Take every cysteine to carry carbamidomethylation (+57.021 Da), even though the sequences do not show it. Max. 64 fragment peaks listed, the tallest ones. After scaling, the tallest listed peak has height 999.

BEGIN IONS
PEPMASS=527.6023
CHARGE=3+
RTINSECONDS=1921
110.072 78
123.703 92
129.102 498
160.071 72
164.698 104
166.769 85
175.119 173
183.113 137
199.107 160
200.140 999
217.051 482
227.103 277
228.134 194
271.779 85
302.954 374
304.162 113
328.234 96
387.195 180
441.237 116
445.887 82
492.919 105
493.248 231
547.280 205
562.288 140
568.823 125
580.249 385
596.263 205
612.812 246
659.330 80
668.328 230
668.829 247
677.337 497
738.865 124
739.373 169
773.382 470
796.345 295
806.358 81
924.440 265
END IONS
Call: NLETAKKAEYEER
Probability: 0.99
Competing matches: none in contention
Intensity explained: 44%
Backbone bonds with an ion: 8 of 12
Source protein: Protein polybromo-1 (PBRM1, Q86U86)
Residues: 1419-1431
Protein's organism: Homo sapiens
Neutral mass: 1579.785 Da
Stretches of unproven order: N1-L2, A5-K6, A8-E9, Y10-E11
Matched peaks:
ion	m/z
a2	200.140
y11++	677.337
y6	796.345
y7	924.440
y11-NH3++	668.829
y10++	612.812
y11-H2O++	668.328
y4	596.263
b2	228.134
y1	175.119
y9++	562.288
y2	304.162
AKK internal	328.234

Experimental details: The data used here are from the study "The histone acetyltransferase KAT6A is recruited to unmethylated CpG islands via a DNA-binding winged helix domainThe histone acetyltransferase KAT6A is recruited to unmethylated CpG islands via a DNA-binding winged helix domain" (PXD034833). The sample material stems from Homo sapiens. Sample conditions: strain: HEK293; material: cells; extract: FLAG immunoprecipitation. The proteins were cleaved with trypsin. Tandem mass spectra were obtained on Q Exactive HF by means of HCD fragmentation.